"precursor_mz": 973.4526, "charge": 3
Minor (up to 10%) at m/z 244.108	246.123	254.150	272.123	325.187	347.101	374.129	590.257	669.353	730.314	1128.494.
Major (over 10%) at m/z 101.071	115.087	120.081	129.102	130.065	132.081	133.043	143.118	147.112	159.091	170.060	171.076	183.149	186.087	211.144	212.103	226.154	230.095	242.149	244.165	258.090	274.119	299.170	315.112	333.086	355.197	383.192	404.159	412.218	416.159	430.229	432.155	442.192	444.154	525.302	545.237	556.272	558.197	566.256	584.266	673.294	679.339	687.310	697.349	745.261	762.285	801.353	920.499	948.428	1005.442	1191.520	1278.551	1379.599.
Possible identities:
1. GDSGGPLIC(+57.02)N(+0.98)GVLQGITSWGFNPC(+57.02)GEPK	95%
Mods: carbamidomethylation on C9, deamidation on N10 and carbamidomethylation on C24
Share of listed intensity explained: 79%
Precursor neutral mass: 2917.336 Da
Peak annotations: {"y1": 147.112, "y2": 244.165, "y4": 430.229, "y5": 590.257, "y6": 687.310, "y7": 801.353, "y8": 948.428, "y9": 1005.442, "y10": 1191.520, "y11": 1278.551, "y12": 1379.599, "b5": 374.129, "b7": 584.266, "b8": 697.349, "b12": 1128.494, "y1-H2O": 129.102, "y2-H2O": 226.154, "y3-H2O": 355.197, "y4-H2O": 412.218, "b7-H2O": 566.256, "b8-H2O": 679.339, "a7": 556.272, "a8": 669.353, "PL-CO internal": 183.149, "QG internal": 186.087, "PL internal": 211.144, "NP internal": 212.103, "PC(+57.02)-CO internal": 230.095, "LQ internal": 242.149, "WG internal": 244.108, "PC(+57.02) internal": 258.090, "N(+0.98)GV internal": 272.123, "IC(+57.02) internal": 274.119, "LQG internal": 299.170, "PC(+57.02)G internal": 315.112, "GGPL internal": 325.187, "C(+57.02)N(+0.98)G internal": 333.086, "C(+57.02)GE internal": 347.101, "C(+57.02)N(+0.98)GV internal": 432.155, "PC(+57.02)GE internal": 444.154, "imm(Q)": 101.071, "imm(F)": 120.081, "imm(C(cam))": 133.043, "imm(W)": 159.091}

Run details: Source species: Rattus norvegicus. The sample: method: nanoLC-MS/MS, data-dependent acquisition, label-free. Protein digestion was performed with trypsin.